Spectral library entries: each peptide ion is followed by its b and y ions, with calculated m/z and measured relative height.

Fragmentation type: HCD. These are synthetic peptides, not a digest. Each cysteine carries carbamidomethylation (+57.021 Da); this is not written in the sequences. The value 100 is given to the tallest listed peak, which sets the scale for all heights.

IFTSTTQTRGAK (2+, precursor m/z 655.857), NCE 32
147.11 9 = y_1, 261.16 49 = b_2, 275.17 5 = y_3, 362.21 11 = b_3,
431.74 5 = y_8²⁺, 475.26 12 = y_9²⁺, 525.78 59 = y_10²⁺, 532.32 9 = y_5,
599.31 46 = y_11²⁺, 660.38 14 = y_6, 761.43 26 = y_7, 862.47 25 = y_8,
949.51 44 = y_9, 1050.55 100 = y_10, 1164.60 5 = b_11, 1197.62 15 = y_11

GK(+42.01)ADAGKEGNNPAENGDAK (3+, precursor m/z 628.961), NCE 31
147.11 9 = y_1, 218.15 35 = y_2, 228.13 100 = b_2, 299.17 32 = b_3,
333.18 2 = y_3, 390.20 16 = y_4, 401.19 20 = y_8²⁺, 414.20 5 = b_4,
485.24 5 = b_5, 485.73 5 = b_10²⁺, 504.24 13 = y_5, 542.26 1 = b_6,
542.75 5 = b_11²⁺, 633.28 15 = y_6, 672.31 8 = y_13²⁺, 700.82 18 = y_14²⁺,
704.32 13 = y_7, 736.34 29 = y_15²⁺, 793.86 32 = y_16²⁺, 799.39 3 = b_8,
801.37 62 = y_8, 829.37 73 = y_17²⁺, 856.42 2 = b_9, 915.42 7 = y_9,
970.46 9 = b_10, 1084.50 12 = b_11, 1086.48 11 = y_11, 1215.52 11 = y_12

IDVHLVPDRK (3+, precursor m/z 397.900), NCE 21
147.11 2 = y_1, 152.11 3 = y_2²⁺, 229.12 7 = b_2, 258.15 14 = y_4²⁺,
289.67 6 = b_5²⁺, 303.21 2 = y_2, 339.20 5 = b_6²⁺, 387.73 5 = b_7²⁺,
418.24 1 = y_3, 432.76 9 = y_7²⁺, 465.25 11 = b_4, 482.29 25 = y_8²⁺,
515.29 53 = y_4, 539.80 100 = y_9²⁺, 578.33 15 = b_5, 614.36 6 = y_5,
677.40 5 = b_6, 727.45 6 = y_6

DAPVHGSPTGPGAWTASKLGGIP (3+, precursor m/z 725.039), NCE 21
116.07 63 = y_1, 343.20 2 = y_4, 515.29 2 = y_10²⁺, 537.25 3 = b_12²⁺,
572.77 13 = b_13²⁺, 627.85 3 = y_13²⁺, 665.81 18 = b_14²⁺, 671.41 4 = y_7,
716.34 9 = b_15²⁺, 742.45 9 = y_8, 751.85 3 = b_16²⁺, 795.37 2 = b_17²⁺,
843.49 10 = y_9, 915.96 4 = b_19²⁺, 919.43 4 = b_10, 944.47 3 = b_20²⁺,
972.98 61 = b_21²⁺, 1029.52 100 = b_22²⁺, 1144.54 6 = b_13, 1330.62 3 = b_14

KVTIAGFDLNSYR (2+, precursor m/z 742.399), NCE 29
175.12 6 = y_1, 228.17 21 = b_2, 329.22 12 = b_3, 338.18 2 = y_2,
425.21 3 = y_3, 442.30 16 = b_4, 513.34 19 = b_5, 521.75 3 = y_9²⁺,
539.26 5 = y_4, 570.36 3 = b_6, 578.29 3 = y_10²⁺, 628.82 3 = y_11²⁺,
652.34 24 = y_5, 717.43 4 = b_7, 767.37 16 = y_6, 832.46 7 = b_8,
914.44 18 = y_7, 971.46 93 = y_8, 1042.50 100 = y_9, 1155.58 33 = y_10,
1256.63 93 = y_11, 1355.70 23 = y_12

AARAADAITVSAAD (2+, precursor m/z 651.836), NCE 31
134.04 9 = y_1, 143.08 11 = b_2, 205.08 48 = y_2, 276.12 10 = y_3,
314.16 3 = b_7²⁺, 363.15 14 = y_4, 370.71 11 = b_8²⁺, 421.23 60 = b_9²⁺,
441.26 3 = b_5, 470.76 6 = b_10²⁺, 514.28 25 = b_11²⁺, 549.80 3 = b_12²⁺,
556.28 16 = b_6, 563.27 4 = y_6, 585.32 2 = b_13²⁺, 627.32 29 = b_7,
740.40 100 = b_8, 841.45 55 = b_9, 940.52 39 = b_10, 1027.55 20 = b_11,
1098.59 15 = b_12

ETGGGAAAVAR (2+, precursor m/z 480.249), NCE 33
175.12 28 = y_1, 231.10 4 = b_2, 246.16 18 = y_2, 345.22 24 = y_3,
416.26 56 = y_4, 487.30 97 = y_5, 558.34 40 = y_6, 615.36 40 = y_7,
672.38 33 = y_8, 729.40 100 = y_9, 830.45 3 = y_10

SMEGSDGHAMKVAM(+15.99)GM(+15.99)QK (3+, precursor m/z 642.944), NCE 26
219.08 27 = b_2, 348.12 9 = b_3, 563.77 2 = y_10²⁺, 615.77 4 = b_12²⁺,
626.26 3 = y_5, 660.81 6 = y_12²⁺, 697.30 4 = y_6, 718.33 5 = y_13²⁺,
761.84 8 = y_14²⁺, 790.35 53 = y_15²⁺, 796.37 3 = y_7, 854.88 100 = y_16²⁺

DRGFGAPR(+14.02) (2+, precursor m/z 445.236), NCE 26
189.13 4 = y_1, 272.14 5 = b_2, 286.19 3 = y_2, 387.72 100 = y_7²⁺,
414.25 6 = y_4, 561.31 3 = y_5, 604.28 9 = b_6, 618.34 16 = y_6,
701.34 3 = b_7